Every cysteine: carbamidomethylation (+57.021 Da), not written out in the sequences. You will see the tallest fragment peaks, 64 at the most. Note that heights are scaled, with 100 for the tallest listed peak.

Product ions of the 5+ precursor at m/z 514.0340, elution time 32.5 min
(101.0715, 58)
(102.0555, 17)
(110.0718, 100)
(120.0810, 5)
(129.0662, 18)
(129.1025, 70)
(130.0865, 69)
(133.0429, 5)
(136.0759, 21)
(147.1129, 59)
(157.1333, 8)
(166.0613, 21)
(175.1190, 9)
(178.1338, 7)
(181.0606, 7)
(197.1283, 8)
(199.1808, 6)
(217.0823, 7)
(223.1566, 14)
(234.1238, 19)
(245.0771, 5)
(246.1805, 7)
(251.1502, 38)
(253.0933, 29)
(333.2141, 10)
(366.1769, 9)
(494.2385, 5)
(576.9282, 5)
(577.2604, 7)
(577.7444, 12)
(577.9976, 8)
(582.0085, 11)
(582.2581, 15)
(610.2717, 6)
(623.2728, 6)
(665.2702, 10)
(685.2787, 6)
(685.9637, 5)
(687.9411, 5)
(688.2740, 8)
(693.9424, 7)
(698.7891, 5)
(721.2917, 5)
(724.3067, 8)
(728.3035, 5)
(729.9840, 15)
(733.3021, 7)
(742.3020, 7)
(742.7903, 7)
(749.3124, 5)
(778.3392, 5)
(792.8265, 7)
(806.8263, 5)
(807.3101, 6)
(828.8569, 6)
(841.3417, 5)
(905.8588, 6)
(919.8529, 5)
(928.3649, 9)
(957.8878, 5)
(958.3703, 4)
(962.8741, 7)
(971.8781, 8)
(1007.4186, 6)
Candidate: GALHDENTCNRYCRDEIESVK
How sure: 0.90
Calculated mass: 2565.1336 Da; Matched intensity: 64%; Neutral mass: 2565.134 Da; Residues whose order the peaks leave open: G1-A2, L3-H4, N7-T8, C9-E18
Ions assigned:
101.0715  a2
102.0555  imm E
110.0718  imm H
129.0662  b2
129.1025  y1-H2O
130.0865  y1-NH3
133.0429  imm C(cam)
136.0759  imm Y
147.1129  y1
217.0823  internal ES
223.1566  internal LH-CO
245.0771  internal DE
246.1805  y2
251.1502  internal LH
253.0933  internal HD
333.2141  y3
366.1769  internal LHD
494.2385  b5
576.9282  y13^3+
577.2604  y13^3+ M+1
623.2728  b6
729.9840  y17^3+

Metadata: Organism: Homo sapiens. The sample: material: peripheral blood mononuclear cells; treatment: untreated control; extract: cytoplasmic proteins; method: LC-MS/MS, Q Exactive. The protease used was trypsin. Fragmented using HCD.